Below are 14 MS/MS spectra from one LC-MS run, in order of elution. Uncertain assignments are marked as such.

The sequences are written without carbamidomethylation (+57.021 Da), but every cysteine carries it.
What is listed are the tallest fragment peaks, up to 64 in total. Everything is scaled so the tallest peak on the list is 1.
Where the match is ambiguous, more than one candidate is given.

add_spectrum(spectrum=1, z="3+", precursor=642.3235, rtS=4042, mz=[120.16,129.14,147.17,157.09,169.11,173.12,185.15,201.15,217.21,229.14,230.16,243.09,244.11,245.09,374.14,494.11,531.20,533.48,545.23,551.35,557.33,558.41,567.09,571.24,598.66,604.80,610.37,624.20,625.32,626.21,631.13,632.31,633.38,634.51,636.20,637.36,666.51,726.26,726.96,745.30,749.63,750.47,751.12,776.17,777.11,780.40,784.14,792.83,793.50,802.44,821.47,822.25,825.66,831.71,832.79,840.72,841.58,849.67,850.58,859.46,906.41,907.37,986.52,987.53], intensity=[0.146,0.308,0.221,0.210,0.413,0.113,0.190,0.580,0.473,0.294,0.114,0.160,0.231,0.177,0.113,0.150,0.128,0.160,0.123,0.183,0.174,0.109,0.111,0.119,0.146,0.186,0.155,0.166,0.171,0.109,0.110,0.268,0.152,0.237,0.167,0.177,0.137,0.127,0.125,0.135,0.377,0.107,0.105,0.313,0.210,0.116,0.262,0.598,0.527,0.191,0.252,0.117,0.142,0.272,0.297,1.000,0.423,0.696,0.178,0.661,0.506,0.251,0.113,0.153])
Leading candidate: LMEVCKEKDFSPEALK isolated at M+1 (99%)
Calculated monoisotopic mass: 1922.9482 Da
Backbone bonds with an ion: 6 of 15
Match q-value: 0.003
Ions assigned: 120.16 [immonium F] | 129.14 [y1-H2O+] | 147.17 [y1+] | 217.21 [a2+] | 374.14 [b3+] | 557.33 [y5+] | 636.20 [p-H2O+++] | 726.26 [y12++] | 776.17 [y13++] | 832.79 [b14++] | 840.72 [y14++] | 906.41 [y8+ or y15++]

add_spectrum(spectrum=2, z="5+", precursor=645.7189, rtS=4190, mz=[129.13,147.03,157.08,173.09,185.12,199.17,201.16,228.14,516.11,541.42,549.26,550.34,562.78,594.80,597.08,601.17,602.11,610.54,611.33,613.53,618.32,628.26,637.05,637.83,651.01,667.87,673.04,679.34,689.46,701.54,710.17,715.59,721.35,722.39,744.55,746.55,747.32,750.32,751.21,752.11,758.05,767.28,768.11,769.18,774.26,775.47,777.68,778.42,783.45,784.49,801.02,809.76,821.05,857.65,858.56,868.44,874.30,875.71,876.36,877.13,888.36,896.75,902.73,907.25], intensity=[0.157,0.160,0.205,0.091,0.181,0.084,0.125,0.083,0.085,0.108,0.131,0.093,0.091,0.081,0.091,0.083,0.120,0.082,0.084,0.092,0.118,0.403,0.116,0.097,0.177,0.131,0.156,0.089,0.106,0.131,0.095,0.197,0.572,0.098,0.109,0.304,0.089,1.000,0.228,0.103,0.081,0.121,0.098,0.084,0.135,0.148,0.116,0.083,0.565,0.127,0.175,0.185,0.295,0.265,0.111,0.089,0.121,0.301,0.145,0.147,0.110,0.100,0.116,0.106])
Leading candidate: LSTGCSGTLVSPNHVLTAAHCVHDGKDYVK isolated at M+1 (90%)
Calculated monoisotopic mass: 3222.5550 Da
Backbone bonds with an ion: 6 of 29
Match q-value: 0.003
Ions assigned: 129.13 [y1-H2O+] | 147.03 [y1+] | 173.09 [a2+] | 201.16 [b2+] | 228.14 [y2-H2O+] | 721.35 [y19+++] | 750.32 [y20+++ or y13++] | 783.45 [y21+++] | 801.02 [y14++ or b23+++] | 857.65 [y15++] | 907.25 [y16++]

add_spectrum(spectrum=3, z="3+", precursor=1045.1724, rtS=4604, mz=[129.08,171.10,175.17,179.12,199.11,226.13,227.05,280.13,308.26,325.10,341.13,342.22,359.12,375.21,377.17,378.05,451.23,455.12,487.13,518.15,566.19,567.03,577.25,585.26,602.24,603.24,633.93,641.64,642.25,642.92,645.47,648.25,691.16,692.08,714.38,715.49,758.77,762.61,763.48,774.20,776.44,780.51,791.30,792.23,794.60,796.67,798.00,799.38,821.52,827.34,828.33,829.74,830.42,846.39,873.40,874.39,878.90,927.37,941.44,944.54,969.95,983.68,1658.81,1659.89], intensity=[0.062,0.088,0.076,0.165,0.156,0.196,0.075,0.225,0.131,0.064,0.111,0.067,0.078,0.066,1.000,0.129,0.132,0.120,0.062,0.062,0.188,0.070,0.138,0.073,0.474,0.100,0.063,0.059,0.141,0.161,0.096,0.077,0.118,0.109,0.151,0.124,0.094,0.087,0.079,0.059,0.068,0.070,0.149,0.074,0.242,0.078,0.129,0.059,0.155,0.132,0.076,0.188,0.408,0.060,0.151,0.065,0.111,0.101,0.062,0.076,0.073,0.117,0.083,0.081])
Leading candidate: TPAQLAGHM[Oxidation]QTHLGGAAPPIPGDAPQPQPTC isolated at M+1 (98%)
Calculated monoisotopic mass: 3131.4917 Da
Backbone bonds with an ion: 15 of 30
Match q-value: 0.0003
Ions assigned: 171.10 [a2+] | 179.12 [y1+] | 199.11 [b2+] | 280.13 [y2+] | 359.12 [y3-H2O+] | 377.17 [y3+] | 378.05 [y3+ M+1] | 487.13 [y4-H2O+] | 577.25 [b11++] | 585.26 [y5-NH3+] | 602.24 [y5+] | 603.24 [y5+ M+1] | 645.47 [b12++] | 758.77 [b15++] | 776.44 [b8+] | 794.60 [b16++] | 827.34 [y7+] | 828.33 [y7+ M+1] | 829.74 [b17++] | 878.90 [b18++] | 927.37 [b19++] | 983.68 [b20++] | 1658.81 [b17+] | 1659.89 [b17+ M+1]

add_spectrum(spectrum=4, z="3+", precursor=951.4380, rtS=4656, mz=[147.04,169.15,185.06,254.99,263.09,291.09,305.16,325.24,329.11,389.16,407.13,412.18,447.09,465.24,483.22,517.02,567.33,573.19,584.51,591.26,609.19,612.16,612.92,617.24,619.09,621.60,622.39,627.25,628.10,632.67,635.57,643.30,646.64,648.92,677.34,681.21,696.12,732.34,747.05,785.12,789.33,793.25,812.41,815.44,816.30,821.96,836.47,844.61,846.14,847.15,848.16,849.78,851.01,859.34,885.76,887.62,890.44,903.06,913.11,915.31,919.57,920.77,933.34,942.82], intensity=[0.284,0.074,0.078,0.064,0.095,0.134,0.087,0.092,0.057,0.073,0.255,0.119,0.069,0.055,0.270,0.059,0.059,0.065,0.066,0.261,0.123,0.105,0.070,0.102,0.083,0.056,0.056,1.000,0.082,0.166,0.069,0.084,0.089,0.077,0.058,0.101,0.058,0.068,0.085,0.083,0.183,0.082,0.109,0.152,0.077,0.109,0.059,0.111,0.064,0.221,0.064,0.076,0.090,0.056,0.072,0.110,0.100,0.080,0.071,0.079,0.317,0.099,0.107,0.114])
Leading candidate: SPVQSIDYTGDEVQVTTTDGMGHSAQK isolated at M+1 (65%); or something else (35%)
Ions assigned: 147.04 [y1+] | 185.06 [b2+] | 329.11 [y3-NH3+] | 412.18 [b4+] | 612.16 [b6+] | 617.24 [y12++] | 627.25 [y6+] | 628.10 [y6+ M+1] | 785.12 [y22+++] | 815.44 [y8+] | 816.30 [y8+ M+1] | 890.44 [b8+]

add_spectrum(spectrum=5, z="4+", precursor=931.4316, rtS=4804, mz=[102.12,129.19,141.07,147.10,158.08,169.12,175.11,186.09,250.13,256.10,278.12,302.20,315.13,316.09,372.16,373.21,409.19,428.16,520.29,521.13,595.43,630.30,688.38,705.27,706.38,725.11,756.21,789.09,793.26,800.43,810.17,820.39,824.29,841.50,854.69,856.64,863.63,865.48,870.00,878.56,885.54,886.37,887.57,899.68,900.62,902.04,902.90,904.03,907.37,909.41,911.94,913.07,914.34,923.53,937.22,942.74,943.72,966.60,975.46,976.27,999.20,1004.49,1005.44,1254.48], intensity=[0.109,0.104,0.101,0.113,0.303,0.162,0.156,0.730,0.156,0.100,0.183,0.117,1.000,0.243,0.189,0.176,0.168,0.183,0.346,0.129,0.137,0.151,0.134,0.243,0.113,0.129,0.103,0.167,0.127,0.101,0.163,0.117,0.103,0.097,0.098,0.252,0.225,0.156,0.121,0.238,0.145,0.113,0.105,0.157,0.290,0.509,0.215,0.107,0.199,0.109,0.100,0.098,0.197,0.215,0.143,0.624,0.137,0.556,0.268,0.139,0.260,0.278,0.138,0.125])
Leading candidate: NAEISDVAPVEETRELS[Phospho]PEQSTAGKPSDGSSALDR (80%); or something else (20%)
Ions assigned: 158.08 [a2+] | 175.11 [y1+] | 186.09 [b2+] | 315.13 [b3+] | 428.16 [b4+] | 595.43 [y12++] | 630.30 [b6+] | 705.27 [y7+] | 706.38 [y7+ M+1] | 789.09 [y16++] | 800.43 [b8+] | 820.39 [y8+] | 902.04 [y18++] | 907.37 [y9+] | 911.94 [b17-H3PO4++] | 942.74 [y26+++ or y27-H3PO4+++] | 1004.49 [y10+] | 1005.44 [y10+ M+1] | 1254.48 [b12+]

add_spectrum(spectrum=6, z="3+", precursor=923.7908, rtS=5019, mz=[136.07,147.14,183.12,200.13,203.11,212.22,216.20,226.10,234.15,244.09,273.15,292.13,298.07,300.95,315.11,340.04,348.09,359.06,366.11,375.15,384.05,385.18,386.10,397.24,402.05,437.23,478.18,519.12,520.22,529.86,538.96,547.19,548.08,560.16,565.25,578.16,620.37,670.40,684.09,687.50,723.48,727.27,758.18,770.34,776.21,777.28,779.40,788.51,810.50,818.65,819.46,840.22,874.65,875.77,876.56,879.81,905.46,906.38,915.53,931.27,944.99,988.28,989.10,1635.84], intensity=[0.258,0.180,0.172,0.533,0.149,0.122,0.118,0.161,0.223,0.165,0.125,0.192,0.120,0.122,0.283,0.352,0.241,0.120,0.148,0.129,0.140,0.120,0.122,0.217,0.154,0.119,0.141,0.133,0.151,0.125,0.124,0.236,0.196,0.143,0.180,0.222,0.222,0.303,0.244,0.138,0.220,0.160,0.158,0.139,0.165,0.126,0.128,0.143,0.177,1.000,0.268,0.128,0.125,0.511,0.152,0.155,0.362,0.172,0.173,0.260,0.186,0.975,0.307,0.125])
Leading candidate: AQDSYQTPQNPSIVPRPSELYYSK isolated at M+1 (98%)
Calculated monoisotopic mass: 2767.3453 Da
Backbone bonds with an ion: 12 of 23
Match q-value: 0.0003
Ions assigned: 136.07 [immonium Y] | 147.14 [y1+] | 183.12 [b2-NH3+] | 200.13 [b2+] | 216.20 [y2-H2O+] | 234.15 [y2+] | 315.11 [b3+] | 397.24 [y3+] | 402.05 [b4+ or y6++] | 547.19 [b5-H2O+] | 560.16 [y4+] | 565.25 [b5+] | 620.37 [y10++] | 770.34 [y13++] | 818.65 [y14++] | 875.77 [y15++] | 988.28 [y17++] | 1635.84 [y14+]

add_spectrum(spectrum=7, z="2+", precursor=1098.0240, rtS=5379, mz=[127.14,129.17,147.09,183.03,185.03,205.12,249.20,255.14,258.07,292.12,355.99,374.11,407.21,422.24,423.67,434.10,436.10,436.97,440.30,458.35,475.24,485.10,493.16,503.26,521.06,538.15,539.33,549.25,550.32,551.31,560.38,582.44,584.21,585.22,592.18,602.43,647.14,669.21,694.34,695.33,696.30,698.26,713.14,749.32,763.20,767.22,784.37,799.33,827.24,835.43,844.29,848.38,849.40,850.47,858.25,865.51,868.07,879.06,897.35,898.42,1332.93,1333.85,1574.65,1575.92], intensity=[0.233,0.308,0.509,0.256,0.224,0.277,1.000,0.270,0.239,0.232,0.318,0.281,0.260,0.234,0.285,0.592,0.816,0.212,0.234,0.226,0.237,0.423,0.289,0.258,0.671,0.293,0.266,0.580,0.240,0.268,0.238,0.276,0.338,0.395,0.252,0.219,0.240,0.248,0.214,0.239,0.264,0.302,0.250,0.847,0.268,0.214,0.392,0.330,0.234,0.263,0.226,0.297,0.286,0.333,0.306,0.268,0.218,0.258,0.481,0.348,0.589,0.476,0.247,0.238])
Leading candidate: M[Oxidation]TANSVLEPGNSEVSLICEK isolated at M+1 (99%)
Calculated monoisotopic mass: 2193.0293 Da
Backbone bonds with an ion: 9 of 19
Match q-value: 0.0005
Ions assigned: 147.09 [y1+] | 249.20 [b2+] | 258.07 [y2-H2O+] | 292.12 [a3+] | 434.10 [b4+] | 436.10 [y3+] | 436.97 [y3+ M+1] | 493.16 [a5+] | 503.26 [b5-H2O+] | 521.06 [b5+] | 549.25 [y4+] | 550.32 [y4+ M+1] | 592.18 [a6+] | 749.32 [y6+] | 844.29 [b8-H2O+] | 848.38 [y7+] | 1574.65 [y14+]

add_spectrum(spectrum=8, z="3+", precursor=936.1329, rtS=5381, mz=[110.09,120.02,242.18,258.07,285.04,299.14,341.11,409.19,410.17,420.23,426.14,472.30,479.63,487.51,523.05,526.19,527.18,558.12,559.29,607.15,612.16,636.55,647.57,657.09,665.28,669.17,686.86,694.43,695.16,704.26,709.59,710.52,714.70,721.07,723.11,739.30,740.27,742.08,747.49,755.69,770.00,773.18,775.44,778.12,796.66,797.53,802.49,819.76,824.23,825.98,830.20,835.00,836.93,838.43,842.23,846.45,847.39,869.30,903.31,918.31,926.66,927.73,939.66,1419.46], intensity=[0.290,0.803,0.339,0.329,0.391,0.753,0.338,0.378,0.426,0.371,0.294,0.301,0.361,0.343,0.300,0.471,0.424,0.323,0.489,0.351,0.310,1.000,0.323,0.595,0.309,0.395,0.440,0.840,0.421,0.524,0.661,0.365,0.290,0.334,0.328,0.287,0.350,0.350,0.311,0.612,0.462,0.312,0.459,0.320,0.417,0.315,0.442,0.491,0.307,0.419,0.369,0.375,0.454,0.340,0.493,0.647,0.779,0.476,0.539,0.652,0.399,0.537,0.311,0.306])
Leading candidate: QGIQVNSQFQQEFPSLQAAGDQEKK isolated at M+1 (90%)
Calculated monoisotopic mass: 2804.3729 Da
Backbone bonds with an ion: 8 of 24
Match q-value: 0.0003
Ions assigned: 120.02 [immonium F] | 299.14 [b3+] | 526.19 [b5+] | 636.55 [y12++] | 694.43 [b12++] | 704.26 [y6+] | 775.44 [y7+] | 838.43 [y15++] | 846.45 [y8+]

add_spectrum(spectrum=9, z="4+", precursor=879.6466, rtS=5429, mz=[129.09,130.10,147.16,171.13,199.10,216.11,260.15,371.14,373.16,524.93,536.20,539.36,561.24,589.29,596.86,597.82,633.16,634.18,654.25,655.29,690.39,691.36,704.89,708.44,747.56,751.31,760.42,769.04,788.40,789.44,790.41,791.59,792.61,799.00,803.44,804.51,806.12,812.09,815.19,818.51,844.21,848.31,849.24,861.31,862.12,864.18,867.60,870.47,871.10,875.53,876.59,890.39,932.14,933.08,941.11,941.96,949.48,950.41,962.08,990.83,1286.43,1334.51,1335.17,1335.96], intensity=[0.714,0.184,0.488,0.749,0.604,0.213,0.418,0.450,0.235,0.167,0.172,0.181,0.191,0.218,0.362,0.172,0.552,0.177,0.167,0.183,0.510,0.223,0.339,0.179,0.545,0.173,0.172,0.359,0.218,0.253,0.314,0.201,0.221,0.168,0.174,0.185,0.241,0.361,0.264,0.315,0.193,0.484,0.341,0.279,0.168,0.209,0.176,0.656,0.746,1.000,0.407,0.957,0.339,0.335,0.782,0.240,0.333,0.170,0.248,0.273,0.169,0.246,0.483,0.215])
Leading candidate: PTGDFDSKPSW[Trp->Kynurenin]ADQVEEEGEDDKCVTSELLK (85%); or something else (15%)
Calculated monoisotopic mass: 3514.5570 Da
Backbone bonds with an ion: 19 of 30
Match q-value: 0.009
Ions assigned: 129.09 [y1-H2O+] | 147.16 [y1+] | 171.13 [a2+] | 199.10 [b2+] | 260.15 [y2+] | 371.14 [b4+] | 373.16 [y3+] | 539.36 [y9++] | 589.29 [y5+] | 596.86 [y10++] | 633.16 [b6+] | 634.18 [b6+ M+1] | 690.39 [y6+] | 691.36 [y6+ M+1] | 704.89 [b13++] | 747.56 [y13++] | 769.04 [b14++] | 789.44 [y7+] | 812.09 [y14++] | 818.51 [b15++] | 848.31 [b8+] | 849.24 [b8+ M+1] | 867.60 [y15-H2O++] | 890.39 [y23+++] | 941.11 [y16++] | 949.48 [y8+] | 950.41 [y8+ M+1] | 962.08 [y25+++] | 990.83 [y17++] | 1286.43 [y22++] | 1334.51 [y23++]

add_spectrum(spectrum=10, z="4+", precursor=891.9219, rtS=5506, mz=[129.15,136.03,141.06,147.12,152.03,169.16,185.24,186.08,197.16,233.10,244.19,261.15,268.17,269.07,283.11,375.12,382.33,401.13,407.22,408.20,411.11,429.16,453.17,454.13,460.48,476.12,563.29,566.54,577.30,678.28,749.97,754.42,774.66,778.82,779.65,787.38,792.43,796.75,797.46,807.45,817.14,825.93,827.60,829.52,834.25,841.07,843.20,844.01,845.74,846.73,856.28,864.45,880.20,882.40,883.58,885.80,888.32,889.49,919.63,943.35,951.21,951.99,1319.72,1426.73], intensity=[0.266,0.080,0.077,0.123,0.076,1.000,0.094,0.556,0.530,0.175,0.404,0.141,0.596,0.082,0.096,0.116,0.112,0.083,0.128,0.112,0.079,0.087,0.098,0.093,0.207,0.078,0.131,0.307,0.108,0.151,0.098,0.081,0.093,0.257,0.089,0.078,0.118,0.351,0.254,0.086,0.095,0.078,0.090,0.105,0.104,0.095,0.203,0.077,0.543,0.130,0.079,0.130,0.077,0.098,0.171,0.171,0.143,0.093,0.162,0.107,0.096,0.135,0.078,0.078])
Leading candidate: GQPVAPYNTTQFLM[Oxidation]DDHDQEEPDLKTGLYPK isolated at M+1 (98%)
Calculated monoisotopic mass: 3562.6562 Da
Backbone bonds with an ion: 17 of 30
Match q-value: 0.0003
Ions assigned: 129.15 [y1-H2O+] | 136.03 [immonium Y] | 147.12 [y1+] | 186.08 [b2+] | 244.19 [y2+] | 283.11 [b3+] | 382.33 [b4+] | 407.22 [y3+] | 453.17 [b5+] | 460.48 [y8++] | 566.54 [y10++] | 577.30 [y5+] | 678.28 [y6+] | 754.42 [y19+++] | 817.14 [y14++] | 845.74 [y21+++] | 885.80 [y15++] | 919.63 [y8+] | 943.35 [y16++] | 951.21 [y24+++]

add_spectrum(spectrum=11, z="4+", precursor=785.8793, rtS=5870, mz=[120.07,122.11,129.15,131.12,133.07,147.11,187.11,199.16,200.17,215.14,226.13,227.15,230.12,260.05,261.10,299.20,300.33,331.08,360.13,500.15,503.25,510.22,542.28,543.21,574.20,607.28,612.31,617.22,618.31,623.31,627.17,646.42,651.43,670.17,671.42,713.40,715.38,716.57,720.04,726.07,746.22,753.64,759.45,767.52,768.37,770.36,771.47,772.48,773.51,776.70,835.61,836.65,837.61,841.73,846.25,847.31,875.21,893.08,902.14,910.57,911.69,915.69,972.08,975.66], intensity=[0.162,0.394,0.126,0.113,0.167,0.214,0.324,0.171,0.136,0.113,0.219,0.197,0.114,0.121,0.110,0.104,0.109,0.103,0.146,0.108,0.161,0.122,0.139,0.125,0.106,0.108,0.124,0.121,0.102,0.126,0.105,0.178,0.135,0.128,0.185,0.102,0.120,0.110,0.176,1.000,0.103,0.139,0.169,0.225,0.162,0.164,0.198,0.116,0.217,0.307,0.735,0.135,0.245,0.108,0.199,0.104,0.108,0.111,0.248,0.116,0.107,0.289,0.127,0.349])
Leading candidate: GTCAQVCSTPQFEELESVLKEKDNEIK isolated at M+1 (99%)
Calculated monoisotopic mass: 3138.4849 Da
Backbone bonds with an ion: 9 of 26
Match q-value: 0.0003
Ions assigned: 120.07 [immonium F] | 147.11 [y1+] | 260.05 [y2+] | 500.15 [b5-H2O+] | 503.25 [y4+] | 617.22 [b6+] | 726.07 [y18+++] | 746.22 [y6+] | 837.61 [y14++] | 902.14 [y15++] | 975.66 [y16++]

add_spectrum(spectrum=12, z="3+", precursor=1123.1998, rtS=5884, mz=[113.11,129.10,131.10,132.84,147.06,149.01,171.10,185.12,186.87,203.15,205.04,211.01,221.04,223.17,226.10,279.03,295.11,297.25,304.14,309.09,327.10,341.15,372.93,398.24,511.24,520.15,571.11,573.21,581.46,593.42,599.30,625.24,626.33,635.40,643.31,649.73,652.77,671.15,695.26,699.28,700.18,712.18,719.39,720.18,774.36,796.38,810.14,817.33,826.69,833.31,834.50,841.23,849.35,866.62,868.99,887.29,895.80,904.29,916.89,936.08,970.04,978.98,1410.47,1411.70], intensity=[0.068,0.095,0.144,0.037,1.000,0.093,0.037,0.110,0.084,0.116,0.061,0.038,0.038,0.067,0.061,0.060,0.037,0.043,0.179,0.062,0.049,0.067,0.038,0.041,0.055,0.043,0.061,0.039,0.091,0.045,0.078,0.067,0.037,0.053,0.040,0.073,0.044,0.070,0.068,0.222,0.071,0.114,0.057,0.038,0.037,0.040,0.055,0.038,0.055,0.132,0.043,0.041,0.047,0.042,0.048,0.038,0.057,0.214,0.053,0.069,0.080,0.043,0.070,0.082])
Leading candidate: ARPCTIPENEEIPQTALNSVLEANGNEDER isolated at M+1 (90%)
Calculated monoisotopic mass: 3365.5794 Da
Backbone bonds with an ion: 8 of 29
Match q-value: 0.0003
Ions assigned: 211.01 [b2-NH3+] | 304.14 [y2+] | 520.15 [b9++] | 699.28 [b6+] | 700.18 [b6+ M+1] | 796.38 [b7+] | 833.31 [y7+] | 834.50 [y7+ M+1] | 868.99 [b15++] | 887.29 [y8-NH3+] | 904.29 [y8+] | 970.04 [y18-H2O++] | 978.98 [y18++]

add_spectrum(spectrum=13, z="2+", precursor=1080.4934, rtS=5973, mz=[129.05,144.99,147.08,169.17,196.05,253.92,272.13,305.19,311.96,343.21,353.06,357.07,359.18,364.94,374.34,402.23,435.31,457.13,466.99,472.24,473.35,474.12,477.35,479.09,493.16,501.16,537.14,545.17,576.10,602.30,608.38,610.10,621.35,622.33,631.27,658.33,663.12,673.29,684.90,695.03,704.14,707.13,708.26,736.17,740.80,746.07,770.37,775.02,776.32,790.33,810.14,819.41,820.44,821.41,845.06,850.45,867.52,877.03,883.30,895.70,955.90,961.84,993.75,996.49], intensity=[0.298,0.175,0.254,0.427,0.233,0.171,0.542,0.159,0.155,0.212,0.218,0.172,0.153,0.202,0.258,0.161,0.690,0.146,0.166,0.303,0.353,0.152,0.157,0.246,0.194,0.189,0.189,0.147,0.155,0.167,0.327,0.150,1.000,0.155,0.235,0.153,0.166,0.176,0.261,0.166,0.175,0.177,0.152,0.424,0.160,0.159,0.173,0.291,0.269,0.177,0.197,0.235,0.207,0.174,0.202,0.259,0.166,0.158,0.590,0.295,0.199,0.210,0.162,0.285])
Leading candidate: SSPVCGSGMTSLLM[Oxidation]N[Deamidated]SVYPR (60%); or SSPVCGSGM[Oxidation]TSLLMN[Deamidated]SVYPR (10%); or something else (30%)
The doubt is over which residue is modified.
Ions assigned for the first candidate: 147.08 [a2+] | 272.13 [y2+ or b3+] | 343.21 [a4+] | 435.31 [y3+] | 621.35 [y5+] | 622.33 [y5+ M+1] | 883.30 [y7+] | 996.49 [y8+]

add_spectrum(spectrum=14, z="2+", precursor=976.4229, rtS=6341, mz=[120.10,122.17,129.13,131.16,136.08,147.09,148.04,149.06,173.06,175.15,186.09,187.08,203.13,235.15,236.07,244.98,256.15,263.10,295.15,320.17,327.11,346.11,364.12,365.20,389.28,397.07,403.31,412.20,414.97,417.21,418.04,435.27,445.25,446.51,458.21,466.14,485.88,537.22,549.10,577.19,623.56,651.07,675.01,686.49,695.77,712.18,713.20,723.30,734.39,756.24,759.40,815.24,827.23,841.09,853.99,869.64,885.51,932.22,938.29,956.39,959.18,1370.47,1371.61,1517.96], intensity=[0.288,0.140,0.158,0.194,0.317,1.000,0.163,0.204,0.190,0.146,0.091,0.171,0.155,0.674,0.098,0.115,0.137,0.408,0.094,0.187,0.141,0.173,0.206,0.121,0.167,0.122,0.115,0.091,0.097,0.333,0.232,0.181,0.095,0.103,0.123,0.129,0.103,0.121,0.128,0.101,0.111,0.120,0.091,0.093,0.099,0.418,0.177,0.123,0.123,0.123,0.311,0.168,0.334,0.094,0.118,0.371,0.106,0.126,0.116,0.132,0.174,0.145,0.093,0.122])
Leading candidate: YVTAFN[Deamidated]GELEDYMNER (95%)
Calculated monoisotopic mass: 1950.8306 Da
Backbone bonds with an ion: 9 of 15
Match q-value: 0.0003
Ions assigned: 120.10 [immonium F] | 175.15 [y1+] | 235.15 [a2+] | 244.98 [b2-H2O+] | 263.10 [b2+] | 346.11 [b3-H2O+] | 364.12 [b3+] | 417.21 [b4-H2O+] | 435.27 [b4+] | 549.10 [y4+] | 712.18 [y5+] | 713.20 [y5+ M+1] | 759.40 [y12++] | 827.23 [y6+] | 938.29 [y7-H2O+] | 956.39 [y7+] | 1370.47 [y11+] | 1371.61 [y11+ M+1]

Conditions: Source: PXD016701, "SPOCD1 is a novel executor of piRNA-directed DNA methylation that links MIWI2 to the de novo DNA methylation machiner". The sample originates from Mus musculus. The sample: material: foetal testis; time: embryonic day 16.5; genotype: wild type; treatment: benzonase; extract: anti-HA immunoprecipitation. The digest was prepared with trypsin. Precursors were fragmented using HCD; instrument: Orbitrap Fusion Lumos. Fragments were measured at unit resolution, so match them within 0.5 m/z.